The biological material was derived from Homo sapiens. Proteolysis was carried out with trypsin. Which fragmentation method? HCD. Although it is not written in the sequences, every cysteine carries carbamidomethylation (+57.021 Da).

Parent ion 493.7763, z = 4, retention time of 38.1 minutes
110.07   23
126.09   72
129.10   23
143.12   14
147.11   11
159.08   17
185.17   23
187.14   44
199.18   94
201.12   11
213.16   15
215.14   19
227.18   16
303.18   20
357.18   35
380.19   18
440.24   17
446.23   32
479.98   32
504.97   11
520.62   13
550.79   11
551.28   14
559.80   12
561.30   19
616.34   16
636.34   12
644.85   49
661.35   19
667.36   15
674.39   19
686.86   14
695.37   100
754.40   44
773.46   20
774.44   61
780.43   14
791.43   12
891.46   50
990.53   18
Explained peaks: y3 +AGR = 303.18, y4 +H = 440.24, y6 +NL = 667.36, y7 +S = 754.40, y8 +H = 891.46, y8 2+ = 446.23, y9 +V = 990.53, y10 2+ +Q = 559.80, y11 2+ +L = 616.34, y12 2+ +G = 644.85, y13 2+ +T = 695.37, y10-H2O 2+ = 550.79, y10-NH3 2+ = 551.28, y12-NH3 2+ = 636.34, y13-NH3 2+ = 686.86, TG internal = 159.08, H immonium = 110.07
Call: (ac)-LIDAKTGLQVHSNLHAGR
Match confidence: very likely, 85%
Other contenders: LIDAK(ac)TGLQVHSNLHAGR (long shot, 15%)
PTMs: acetylation on the N-terminus; Theoretical neutral mass: 1971.0650 Da; Precursor mass error: +5.6 ppm; Bond coverage: 10 of 17; Precursor neutral mass: 1971.076 Da